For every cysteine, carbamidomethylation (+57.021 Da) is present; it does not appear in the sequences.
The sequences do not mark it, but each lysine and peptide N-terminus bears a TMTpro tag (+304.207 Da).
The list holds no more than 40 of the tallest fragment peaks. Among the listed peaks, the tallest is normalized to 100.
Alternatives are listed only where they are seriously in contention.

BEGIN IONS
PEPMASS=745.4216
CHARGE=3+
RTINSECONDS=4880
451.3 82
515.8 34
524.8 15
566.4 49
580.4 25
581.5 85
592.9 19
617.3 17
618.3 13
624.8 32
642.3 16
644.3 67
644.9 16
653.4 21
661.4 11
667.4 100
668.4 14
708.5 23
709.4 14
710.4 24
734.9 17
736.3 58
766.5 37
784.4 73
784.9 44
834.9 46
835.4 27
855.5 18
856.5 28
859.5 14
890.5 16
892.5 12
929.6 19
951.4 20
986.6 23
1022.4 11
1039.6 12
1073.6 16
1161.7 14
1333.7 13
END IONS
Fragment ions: y3 (667.4), b10^2 (581.5), y1 (451.3), b14^2 (784.4), b12-H2O^2 (644.3), y2 (566.4), b15^2 (834.9), y4 (766.5), b9-H2O^2 (515.8), b11^2 (624.8), y11^2 (708.5), y6 (986.6), b12^2 (653.4), y5 (929.6), b13^2 (734.9), b7 (890.5), y7 (1073.6), b9^2 (524.8), b10 (1161.7), y3 13C (668.4), b16^2 (892.5), b4 (661.4)
What it could be:
- VGSLTGASALSGYVTDK [0.99]
Modifications: only the fixed ones
Theoretical neutral mass: 2233.2451 Da
Mass error: -1.0 ppm
Organism: Streptomyces formicae
Neutral mass: 2233.243 Da

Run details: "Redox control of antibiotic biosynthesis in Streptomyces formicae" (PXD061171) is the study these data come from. Sample origin: Streptomyces formicae. Sample details: material: whole-cell biomass; medium: SFM agar; time: 5 days growth. Proteolytic enzyme: trypsin. Instrument = Orbitrap Eclipse; fragmentation = CID. Fragment masses are of low resolution, good to about 0.5 m/z.